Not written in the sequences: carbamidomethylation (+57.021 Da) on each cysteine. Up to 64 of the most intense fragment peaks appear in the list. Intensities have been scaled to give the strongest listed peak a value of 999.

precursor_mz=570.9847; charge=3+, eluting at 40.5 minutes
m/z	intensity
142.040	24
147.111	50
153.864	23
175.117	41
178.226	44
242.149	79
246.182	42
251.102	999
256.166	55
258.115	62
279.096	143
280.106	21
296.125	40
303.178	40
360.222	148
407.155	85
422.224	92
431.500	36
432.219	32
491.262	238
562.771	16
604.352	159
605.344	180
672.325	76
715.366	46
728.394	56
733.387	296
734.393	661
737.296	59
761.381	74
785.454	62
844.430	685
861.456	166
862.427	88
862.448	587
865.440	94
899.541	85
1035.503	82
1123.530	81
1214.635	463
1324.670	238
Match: AALIQPDKLDTIEQR (0.90)
Modified residues: none | Elemental formula: C74H127N21O25 | Backbone bonds with an ion: 6 of 14 | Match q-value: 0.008 | From protein: Dynactin subunit 2 (DCTN2-p50, Q7K2D2) | Species: Drosophila melanogaster | Measured neutral mass: 1709.932 Da
Marked peaks:
142.040	24	n/a
147.111	50	n/a
153.864	23	n/a
175.117	41	y1
178.226	44	n/a
242.149	79	n/a
246.182	42	n/a
251.102	999	n/a
256.166	55	b3
258.115	62	n/a
279.096	143	n/a
280.106	21	n/a
296.125	40	n/a
303.178	40	y2
360.222	148	n/a
407.155	85	n/a
422.224	92	n/a
431.500	36	n/a
432.219	32	y3
491.262	238	n/a
562.771	16	n/a
604.352	159	n/a
605.344	180	n/a
672.325	76	n/a
715.366	46	n/a
728.394	56	y12++
733.387	296	n/a
734.393	661	n/a
737.296	59	n/a
761.381	74	y6
785.454	62	n/a
844.430	685	n/a
861.456	166	n/a
862.427	88	n/a
862.448	587	n/a
865.440	94	n/a
899.541	85	n/a
1035.503	82	n/a
1123.530	81	n/a
1214.635	463	y10
1324.670	238	y11-H2O
Apparently also in the isolation window: DYQELMNVK (2+), giving y1 147.111, y2 246.182, b2 279.096, y3 360.222, b3 407.155, y4 491.262, y5 604.352, y6 733.387, y7 861.456

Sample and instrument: Source organism: Drosophila melanogaster. Experimental condition: strain: S2 cells; material: nuclear extract; extract: immunoprecipitation eluate. Proteins were cut into peptides with trypsin. Note that the instrument was Orbitrap Fusion Lumos.